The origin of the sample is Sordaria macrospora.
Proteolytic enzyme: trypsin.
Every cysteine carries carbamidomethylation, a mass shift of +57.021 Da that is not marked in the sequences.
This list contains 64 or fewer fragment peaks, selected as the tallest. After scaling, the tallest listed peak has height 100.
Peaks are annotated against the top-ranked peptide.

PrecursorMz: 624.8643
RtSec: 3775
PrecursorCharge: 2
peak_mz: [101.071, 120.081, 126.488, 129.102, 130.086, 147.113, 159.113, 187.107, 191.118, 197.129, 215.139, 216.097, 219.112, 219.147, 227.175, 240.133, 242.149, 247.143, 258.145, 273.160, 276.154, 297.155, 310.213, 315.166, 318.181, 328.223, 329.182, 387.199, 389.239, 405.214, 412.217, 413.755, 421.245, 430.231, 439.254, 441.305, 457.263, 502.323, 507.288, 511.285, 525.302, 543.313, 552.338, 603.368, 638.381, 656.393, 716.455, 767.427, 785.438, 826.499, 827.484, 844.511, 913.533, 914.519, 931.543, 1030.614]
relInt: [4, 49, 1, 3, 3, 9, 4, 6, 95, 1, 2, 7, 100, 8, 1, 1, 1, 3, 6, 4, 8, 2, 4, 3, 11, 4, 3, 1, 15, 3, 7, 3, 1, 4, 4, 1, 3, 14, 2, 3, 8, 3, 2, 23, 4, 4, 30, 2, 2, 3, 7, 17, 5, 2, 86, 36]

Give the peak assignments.
101.071 is immonium Q, 120.081 is immonium F, 129.102 is y1-H2O, 130.086 is y1-NH3, 147.113 is y1, 159.113 is VS-CO internal, 187.107 is VS internal, 191.118 is a2, 197.129 is LT-H2O internal, 215.139 is LT internal, 216.097 is SQ internal, 219.112 is b2, 219.147 is FV-CO internal, 227.175 is LL internal, 242.149 is QL internal, 247.143 is FV internal, 258.145 is y2-H2O, 276.154 is y2, 297.155 is VSQ-H2O internal, 310.213 is LTL-H2O internal, 315.166 is VSQ internal, 318.181 is b3, 328.223 is LTL internal, 329.182 is SQL internal, 387.199 is b4-H2O, 389.239 is y3, 405.214 is b4, 413.755 is y7-H2O(2+), 430.231 is SQLT internal, 441.305 is LTLL internal, 457.263 is TLLE internal, 502.323 is y4, 603.368 is y5, 716.455 is y6, 826.499 is y7-H2O, 827.484 is y7-NH3, 844.511 is y7, 913.533 is y8-H2O, 914.519 is y8-NH3, 931.543 is y8, 1030.614 is y9

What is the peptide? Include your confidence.
AFVSQLTLLEK
Certainty: almost certain
Alternative assignments: none

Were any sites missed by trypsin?
None.

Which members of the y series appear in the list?
y1, y2, y3, y4, y5, y6, y7, y8 and y9.

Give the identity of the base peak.
At m/z 219.112: b2, corresponding to the first 2 residues (AF), charge 1+.

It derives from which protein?
Beta-glucosidase cel3A (SMACR_04515, A0A8S8ZR20), residues 63 to 73.